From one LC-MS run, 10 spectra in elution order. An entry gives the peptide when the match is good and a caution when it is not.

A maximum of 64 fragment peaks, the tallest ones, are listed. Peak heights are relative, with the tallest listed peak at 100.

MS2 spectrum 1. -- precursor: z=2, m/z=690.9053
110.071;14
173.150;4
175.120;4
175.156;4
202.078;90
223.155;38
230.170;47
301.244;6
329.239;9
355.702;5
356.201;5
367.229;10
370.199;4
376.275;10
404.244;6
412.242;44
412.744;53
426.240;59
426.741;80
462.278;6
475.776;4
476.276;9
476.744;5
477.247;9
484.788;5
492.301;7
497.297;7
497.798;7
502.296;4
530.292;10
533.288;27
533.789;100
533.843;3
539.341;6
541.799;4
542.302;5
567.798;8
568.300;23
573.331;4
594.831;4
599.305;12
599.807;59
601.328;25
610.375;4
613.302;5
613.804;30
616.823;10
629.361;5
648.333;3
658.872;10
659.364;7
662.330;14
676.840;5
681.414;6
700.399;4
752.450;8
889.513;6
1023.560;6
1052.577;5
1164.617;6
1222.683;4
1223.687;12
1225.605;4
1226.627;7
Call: [TMT6plex]-VYHAAAYK[TMT6plex]
Confidence in the match: good
Formula: C60[13C]8H103N13[15N]2O15 | Mass error: -0.5 ppm | Bonds covered: 7 of 7
Marked peaks: H immonium at 110.071, whole tag at 230.170, a1 at 301.244, b1 at 329.239, y1 at 376.275, b2 at 492.301, y2 at 539.341, y3 at 610.375, b3 at 629.361, y4 at 681.414, b4 at 700.399, y5 at 752.450, y6 at 889.513, y7 at 1052.577

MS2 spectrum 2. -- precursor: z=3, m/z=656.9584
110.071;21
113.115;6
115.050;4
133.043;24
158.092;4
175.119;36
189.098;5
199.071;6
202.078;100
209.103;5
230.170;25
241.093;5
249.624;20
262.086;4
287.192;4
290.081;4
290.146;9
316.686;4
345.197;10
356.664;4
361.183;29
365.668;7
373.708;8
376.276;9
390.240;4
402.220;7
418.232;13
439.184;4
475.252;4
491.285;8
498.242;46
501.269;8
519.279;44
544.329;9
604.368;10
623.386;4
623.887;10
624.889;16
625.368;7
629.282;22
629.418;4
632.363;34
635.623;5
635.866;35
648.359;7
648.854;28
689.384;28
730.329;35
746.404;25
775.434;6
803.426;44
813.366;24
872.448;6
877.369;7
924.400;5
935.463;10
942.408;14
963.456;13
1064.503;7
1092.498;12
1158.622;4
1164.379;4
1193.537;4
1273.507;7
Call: [TMT6plex]-GMTLGGGC[Carbamidomethyl]EM[Oxidation]TMHADR
Confidence in the match: firm
Formula: C74[13C]4H130N23[15N]O27S4 | Mass error: +0.5 ppm | Bonds covered: 15 of 15
Marked peaks: H immonium at 110.071, internal-GG at 115.050, C(cam) immonium at 133.043, y1-NH3 at 158.092, y1 at 175.119, internal-HA at 209.103, whole tag at 230.170, y4++ at 249.624, internal-C[Carbamidomethyl]E-CO at 262.086, b1 at 287.192, internal-C[Carbamidomethyl]E at 290.081, y2 at 290.146, y6-H2O++ at 356.664, y3 at 361.183, y6++ at 365.668, a2 at 390.240, b2 at 418.232, y7++ at 439.184, a3 at 491.285, y4 at 498.242, b3-H2O at 501.269, b3 at 519.279, a4 at 604.368, y5 at 629.282, b4 at 632.363, precursor-CH4SO+++ at 635.623, b5 at 689.384, y6 at 730.329, b6 at 746.404, a7 at 775.434, b7 at 803.426, y7-CH4SO at 813.366, y7 at 877.369, a8 at 935.463, y8-CH4SO at 942.408, b8 at 963.456, a9 at 1064.503, b9 at 1092.498, y12-CH4SO at 1273.507

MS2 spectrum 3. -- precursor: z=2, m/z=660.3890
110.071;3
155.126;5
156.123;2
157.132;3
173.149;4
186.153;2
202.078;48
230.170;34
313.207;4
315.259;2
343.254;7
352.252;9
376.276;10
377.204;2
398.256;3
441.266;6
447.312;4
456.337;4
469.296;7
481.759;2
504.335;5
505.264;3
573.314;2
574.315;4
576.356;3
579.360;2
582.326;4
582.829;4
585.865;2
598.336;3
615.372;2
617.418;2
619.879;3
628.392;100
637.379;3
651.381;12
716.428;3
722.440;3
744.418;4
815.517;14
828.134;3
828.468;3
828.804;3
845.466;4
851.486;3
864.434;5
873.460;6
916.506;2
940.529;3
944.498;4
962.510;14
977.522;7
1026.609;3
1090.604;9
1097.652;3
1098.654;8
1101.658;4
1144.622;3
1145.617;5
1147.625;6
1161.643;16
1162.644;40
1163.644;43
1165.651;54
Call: [TMT6plex]-LLHEEAK[TMT6plex] with a sodium ion in place of a proton (+21.982 Da); the site is not settled
Confidence in the match: tentative
Marked peaks: H immonium at 110.071, whole tag at 230.170, a1 at 315.259, b1 at 343.254, y1 at 376.276, y2 at 447.312, b2 at 456.337, y3 at 576.356, precursor-H2O++ at 651.381, a4 at 716.428, b4 at 744.418, a5 at 845.466, y5 at 864.434, b5 at 873.460, a6 at 916.506, b6 at 944.498, y6 at 977.522

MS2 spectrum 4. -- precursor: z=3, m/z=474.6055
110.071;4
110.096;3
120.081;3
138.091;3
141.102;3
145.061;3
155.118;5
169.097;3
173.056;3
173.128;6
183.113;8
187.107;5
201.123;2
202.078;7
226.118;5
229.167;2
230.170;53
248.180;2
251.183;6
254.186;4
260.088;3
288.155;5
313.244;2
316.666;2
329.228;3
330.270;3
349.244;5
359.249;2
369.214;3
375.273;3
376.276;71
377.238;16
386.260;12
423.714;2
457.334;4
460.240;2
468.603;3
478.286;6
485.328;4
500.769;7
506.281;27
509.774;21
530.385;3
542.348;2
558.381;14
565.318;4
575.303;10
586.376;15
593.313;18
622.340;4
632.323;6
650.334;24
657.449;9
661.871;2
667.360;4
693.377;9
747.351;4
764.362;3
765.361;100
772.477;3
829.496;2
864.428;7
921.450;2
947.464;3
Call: no reliable match

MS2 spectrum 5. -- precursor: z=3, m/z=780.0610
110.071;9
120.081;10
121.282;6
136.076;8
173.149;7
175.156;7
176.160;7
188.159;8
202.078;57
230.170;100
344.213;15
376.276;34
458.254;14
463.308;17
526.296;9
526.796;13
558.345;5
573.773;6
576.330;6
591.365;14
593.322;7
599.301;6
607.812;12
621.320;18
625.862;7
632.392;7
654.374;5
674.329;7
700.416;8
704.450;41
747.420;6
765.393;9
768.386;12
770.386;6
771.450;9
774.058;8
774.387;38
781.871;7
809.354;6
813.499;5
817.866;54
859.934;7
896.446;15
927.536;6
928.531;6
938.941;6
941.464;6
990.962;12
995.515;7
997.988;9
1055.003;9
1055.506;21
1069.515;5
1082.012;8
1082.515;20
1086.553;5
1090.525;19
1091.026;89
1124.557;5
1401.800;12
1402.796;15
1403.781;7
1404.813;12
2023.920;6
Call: no reliable match

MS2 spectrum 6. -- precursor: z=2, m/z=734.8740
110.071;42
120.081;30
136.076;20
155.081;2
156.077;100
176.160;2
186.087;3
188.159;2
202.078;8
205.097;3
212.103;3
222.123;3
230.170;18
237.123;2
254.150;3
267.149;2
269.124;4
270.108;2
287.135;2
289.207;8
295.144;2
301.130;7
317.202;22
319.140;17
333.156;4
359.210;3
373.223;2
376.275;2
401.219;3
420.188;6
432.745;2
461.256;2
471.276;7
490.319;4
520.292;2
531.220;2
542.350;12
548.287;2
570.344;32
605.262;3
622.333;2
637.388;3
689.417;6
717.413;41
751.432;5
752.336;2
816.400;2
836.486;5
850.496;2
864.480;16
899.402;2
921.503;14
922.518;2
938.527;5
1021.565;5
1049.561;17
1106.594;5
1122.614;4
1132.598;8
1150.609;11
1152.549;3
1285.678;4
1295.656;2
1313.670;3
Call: [TMT6plex]-SPGVFFGQTYH
Confidence in the match: firm
Formula: C67[13C]4H98N15[15N]O18 | Mass error: -1.0 ppm | Bonds covered: 9 of 10
Marked peaks: H immonium at 110.071, F immonium at 120.081, Y immonium at 136.076, internal-PG at 155.081, y1 at 156.077, internal-GQ at 186.087, internal-FG at 205.097, whole tag at 230.170, internal-PGV at 254.150, internal-FF-CO at 267.149, internal-GQT-H2O at 269.124, internal-GQT at 287.135, a1 at 289.207, internal-FF at 295.144, y2-H2O at 301.130, b1 at 317.202, y2 at 319.140, internal-FGQ at 333.156, internal-PGVF at 401.219, y3 at 420.188, b3 at 471.276, y4-NH3 at 531.220, a4 at 542.350, internal-PGVFF at 548.287, b4 at 570.344, y5 at 605.262, a5 at 689.417, b5 at 717.413, y6 at 752.336, a6 at 836.486, b6 at 864.480, y7 at 899.402, b7 at 921.503, a8 at 1021.565, b8 at 1049.561, a9 at 1122.614, b9-H2O at 1132.598, b9 at 1150.609, y10 at 1152.549, a10 at 1285.678, b10-H2O at 1295.656, b10 at 1313.670

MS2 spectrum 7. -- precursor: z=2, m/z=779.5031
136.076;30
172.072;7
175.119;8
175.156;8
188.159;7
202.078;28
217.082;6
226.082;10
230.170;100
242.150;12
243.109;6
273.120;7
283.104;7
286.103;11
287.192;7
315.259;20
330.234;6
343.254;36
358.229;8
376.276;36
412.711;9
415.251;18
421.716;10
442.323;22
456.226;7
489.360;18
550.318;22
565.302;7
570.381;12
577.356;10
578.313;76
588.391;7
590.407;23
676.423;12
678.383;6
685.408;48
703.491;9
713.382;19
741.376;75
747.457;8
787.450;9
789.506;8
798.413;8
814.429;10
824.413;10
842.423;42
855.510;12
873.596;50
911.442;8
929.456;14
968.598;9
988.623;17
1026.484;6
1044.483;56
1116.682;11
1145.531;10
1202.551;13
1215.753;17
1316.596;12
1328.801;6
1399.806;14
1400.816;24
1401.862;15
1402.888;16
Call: [TMT6plex]-IVQN[Deamidated]GLITLK[TMT6plex]
Confidence in the match: firm
Formula: C66[13C]8H130N14[15N]2O19 | Mass error: +0.6 ppm | Bonds covered: 8 of 9
Marked peaks: whole tag at 230.170, a1 at 315.259, b1 at 343.254, y1 at 376.276, b2 at 442.323, y2 at 489.360, b3 at 570.381, y3 at 590.407, b4 at 685.408, y4 at 703.491, b6 at 855.510, y6 at 873.596, b7 at 968.598, y7 at 988.623, y8 at 1116.682, y9 at 1215.753

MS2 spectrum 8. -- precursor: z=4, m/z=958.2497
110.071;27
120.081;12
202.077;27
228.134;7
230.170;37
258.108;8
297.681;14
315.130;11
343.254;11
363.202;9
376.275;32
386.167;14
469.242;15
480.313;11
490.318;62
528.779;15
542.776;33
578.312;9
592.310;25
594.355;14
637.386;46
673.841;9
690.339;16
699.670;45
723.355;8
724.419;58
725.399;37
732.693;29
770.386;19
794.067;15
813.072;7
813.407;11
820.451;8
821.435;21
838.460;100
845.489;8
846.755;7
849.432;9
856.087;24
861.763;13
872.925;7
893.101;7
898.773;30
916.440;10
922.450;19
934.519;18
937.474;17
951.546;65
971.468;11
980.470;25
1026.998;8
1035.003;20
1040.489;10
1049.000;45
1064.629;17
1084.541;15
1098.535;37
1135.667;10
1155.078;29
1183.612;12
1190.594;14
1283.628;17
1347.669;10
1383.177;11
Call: [TMT6plex]-IHNMPDFVYFNHSQHVIAGEQAIINSFNK[TMT6plex] with an M+1 precursor
Confidence in the match: firm
Formula: C169[13C]8H264N44[15N]2O47S | Bonds covered: 25 of 28
Marked peaks: H immonium at 110.071, F immonium at 120.081, internal-IN at 228.134, whole tag at 230.170, internal-EQ at 258.108, b3++ at 297.681, internal-GEQ at 315.130, b1 at 343.254, b4++ at 363.202, y1 at 376.275, internal-AGEQ at 386.167, b6++ at 469.242, b2 at 480.313, y2 at 490.318, b7++ at 542.776, b8++ at 592.310, b3 at 594.355, y3 at 637.386, b9++ at 673.841, b15+++ at 699.670, y4 at 724.419, b4 at 725.399, b16+++ at 732.693, b17+++ at 770.386, b18+++ at 794.067, b19+++ at 813.072, b19+++ iso1 at 813.407, y5-H2O at 820.451, y5-NH3 at 821.435, y5 at 838.460, b20+++ at 856.087, b12++ at 872.925, b21+++ at 898.773, b13++ at 916.440, b22+++ at 922.450, y6-NH3 at 934.519, b6 at 937.474, y6 at 951.546, b14-H2O++ at 971.468, b14++ at 980.470, b15-NH3++ at 1040.489, b15++ at 1049.000, y7 at 1064.629, b7 at 1084.541, b16++ at 1098.535, y8 at 1135.667, b17++ at 1155.078, b8 at 1183.612, b18++ at 1190.594, b20++ at 1283.628, b21++ at 1347.669, b22++ at 1383.177

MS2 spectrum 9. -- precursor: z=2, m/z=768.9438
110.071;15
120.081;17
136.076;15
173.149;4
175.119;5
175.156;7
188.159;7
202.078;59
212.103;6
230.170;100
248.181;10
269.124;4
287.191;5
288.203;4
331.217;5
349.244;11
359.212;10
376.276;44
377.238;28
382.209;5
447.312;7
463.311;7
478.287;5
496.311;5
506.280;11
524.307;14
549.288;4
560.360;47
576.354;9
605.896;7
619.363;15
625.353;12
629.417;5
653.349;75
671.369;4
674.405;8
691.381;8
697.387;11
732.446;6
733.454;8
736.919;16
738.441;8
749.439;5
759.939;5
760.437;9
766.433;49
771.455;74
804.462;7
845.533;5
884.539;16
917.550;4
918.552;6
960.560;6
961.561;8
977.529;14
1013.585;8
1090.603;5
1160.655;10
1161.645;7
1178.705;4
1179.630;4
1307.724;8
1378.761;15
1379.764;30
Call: [TMT6plex]-FFELPNPSK[TMT6plex]
Confidence in the match: firm
Formula: C68[13C]8H115N13[15N]2O18 | Mass error: -1.5 ppm | Bonds covered: 8 of 8
Marked peaks: F immonium at 120.081, internal-PN at 212.103, whole tag at 230.170, a1 at 349.244, y1 at 376.276, b1 at 377.238, y2 at 463.311, a2 at 496.311, b2 at 524.307, y3 at 560.360, a3 at 625.353, b3 at 653.349, y4 at 674.405, a4 at 738.441, precursor-H2O++ at 759.939, precursor-NH3++ at 760.437, b4 at 766.433, y5 at 771.455, y6 at 884.539, b6 at 977.529, y7 at 1013.585, y8 at 1160.655

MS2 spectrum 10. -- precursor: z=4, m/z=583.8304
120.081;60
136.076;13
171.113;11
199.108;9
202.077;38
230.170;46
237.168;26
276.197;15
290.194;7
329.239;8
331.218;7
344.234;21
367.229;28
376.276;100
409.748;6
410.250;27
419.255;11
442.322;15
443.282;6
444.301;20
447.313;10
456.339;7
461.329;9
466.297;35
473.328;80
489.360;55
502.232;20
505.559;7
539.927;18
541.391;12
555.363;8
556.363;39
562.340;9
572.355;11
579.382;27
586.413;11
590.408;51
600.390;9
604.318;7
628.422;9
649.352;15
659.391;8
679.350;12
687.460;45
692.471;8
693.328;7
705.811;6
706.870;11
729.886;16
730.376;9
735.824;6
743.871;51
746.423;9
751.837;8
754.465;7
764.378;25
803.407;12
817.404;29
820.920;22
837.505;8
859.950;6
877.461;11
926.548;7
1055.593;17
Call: [TMT6plex]-HVILLDDEGNEFILPK[TMT6plex] + a sodium ion in place of a proton (+21.982 Da) (site open)
Confidence in the match: good
Marked peaks: F immonium at 120.081, whole tag at 230.170, y2++ at 237.168, b3++ at 290.194, b1 at 367.229, y1 at 376.276, b2 at 466.297, y2 at 473.328, b3 at 579.382, y3 at 586.413, y9++ at 649.352, b10++ at 679.350, b4 at 692.471, y10++ at 706.870, b11++ at 743.871, y11++ at 764.378, b12++ at 817.404, y12++ at 820.920, y13++ at 877.461

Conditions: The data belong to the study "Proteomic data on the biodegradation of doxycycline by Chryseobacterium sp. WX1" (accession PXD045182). Sample organism: Chryseobacterium sp. P567. Recorded for this sample: strain: WX1; material: cells; time: 24 h; medium: doxycycline degradation medium. Proteolysis was carried out with trypsin. Mass spectrometer: Orbitrap Exploris 480. Fragmentation method: HCD.